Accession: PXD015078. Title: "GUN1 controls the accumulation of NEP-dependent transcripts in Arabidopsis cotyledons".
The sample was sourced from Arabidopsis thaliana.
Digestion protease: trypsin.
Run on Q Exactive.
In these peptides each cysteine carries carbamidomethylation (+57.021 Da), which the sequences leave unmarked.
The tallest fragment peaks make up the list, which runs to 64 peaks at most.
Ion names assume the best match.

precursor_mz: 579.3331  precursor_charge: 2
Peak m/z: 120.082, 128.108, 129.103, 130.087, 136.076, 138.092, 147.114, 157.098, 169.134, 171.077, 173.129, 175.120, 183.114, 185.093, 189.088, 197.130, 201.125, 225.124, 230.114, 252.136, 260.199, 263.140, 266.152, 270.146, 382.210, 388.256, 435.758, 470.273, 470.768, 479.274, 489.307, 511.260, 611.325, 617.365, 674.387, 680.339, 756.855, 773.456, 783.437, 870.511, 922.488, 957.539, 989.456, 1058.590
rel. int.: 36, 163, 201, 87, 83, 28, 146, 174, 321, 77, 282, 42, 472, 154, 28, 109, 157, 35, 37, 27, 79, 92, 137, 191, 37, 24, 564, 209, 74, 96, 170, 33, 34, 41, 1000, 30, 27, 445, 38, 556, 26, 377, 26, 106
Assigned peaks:
* 147.114 = y(1) +K
* 260.199 = y(2) +L
* 388.256 = y(3) +Q
* 489.307 = y(4) +T
* 617.365 = y(5) +Q
* 674.387 = y(6) +G
* 773.456 = y(7) +V
* 870.511 = y(8) +P
* 435.758 = y(8)^2+
* 957.539 = y(9) +S
* 479.274 = y(9)^2+
* 1058.590 = y(10) +T
* 201.125 = b(2) +VT
* 129.103 = y(1)-18
* 130.087 = y(1)-17
* 470.273 = y(9)-18^2+
* 470.768 = y(9)-17^2+
* 183.114 = b(2)-18
* 270.146 = b(3)-18
* 173.129 = a(2)
* 157.098 = VG internal
* 169.134 = PV-28 internal
* 171.077 = TS-18 internal
* 185.093 = SP internal
* 189.088 = TS internal
* 197.130 = PV internal
* 230.114 = QT internal
* 382.210 = PVGQ internal
Possible identities:
#1 VTSPVGQTQLK (99%)
PTMs: none; Elemental formula: C50H88N14O17; Monoisotopic mass: 1156.6452 Da; Intensity explained: 88%; Bonds covered: 10 of 10